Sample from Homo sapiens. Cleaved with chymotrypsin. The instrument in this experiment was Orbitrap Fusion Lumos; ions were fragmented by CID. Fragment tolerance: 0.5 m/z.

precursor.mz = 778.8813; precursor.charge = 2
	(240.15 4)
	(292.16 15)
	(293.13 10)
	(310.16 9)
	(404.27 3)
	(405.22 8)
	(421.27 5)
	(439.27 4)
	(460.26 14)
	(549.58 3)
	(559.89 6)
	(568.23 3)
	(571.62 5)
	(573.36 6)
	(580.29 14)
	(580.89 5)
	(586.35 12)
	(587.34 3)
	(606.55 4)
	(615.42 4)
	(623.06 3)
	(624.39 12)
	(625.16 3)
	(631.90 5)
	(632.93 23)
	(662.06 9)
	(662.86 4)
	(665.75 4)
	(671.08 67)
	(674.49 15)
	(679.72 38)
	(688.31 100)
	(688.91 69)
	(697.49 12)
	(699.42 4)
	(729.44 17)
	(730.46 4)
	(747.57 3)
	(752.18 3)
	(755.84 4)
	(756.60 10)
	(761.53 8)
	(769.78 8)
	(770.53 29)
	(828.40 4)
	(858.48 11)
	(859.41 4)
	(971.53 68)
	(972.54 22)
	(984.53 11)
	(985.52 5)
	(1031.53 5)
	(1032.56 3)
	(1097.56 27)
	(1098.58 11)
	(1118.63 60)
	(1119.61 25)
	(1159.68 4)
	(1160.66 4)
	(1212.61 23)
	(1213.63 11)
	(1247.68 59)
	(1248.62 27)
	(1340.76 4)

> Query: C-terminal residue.
Tyrosine, Y.

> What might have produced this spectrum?
  SEKDLRELFEQY: 99%

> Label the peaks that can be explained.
{"y2-H2O": 292.16, "y2": 310.16, "y3": 439.27, "b4": 460.26, "b9^2": 559.89, "y4-H2O": 568.23, "b5": 573.36, "y4": 586.35, "y4 M+1": 587.34, "b10^2": 624.39, "y10-H2O^2": 662.06, "y10^2": 671.08, "b11^2": 688.31, "y5": 699.42, "b6": 729.44, "b6 M+1": 730.46, "y6": 828.40, "b7": 858.48, "b7 M+1": 859.41, "b8": 971.53, "b8 M+1": 972.54, "y7": 984.53, "y7 M+1": 985.52, "y8": 1097.56, "y8 M+1": 1098.58, "b9": 1118.63, "b9 M+1": 1119.61, "y9": 1212.61, "y9 M+1": 1213.63, "b10": 1247.68, "b10 M+1": 1248.62, "y10": 1340.76}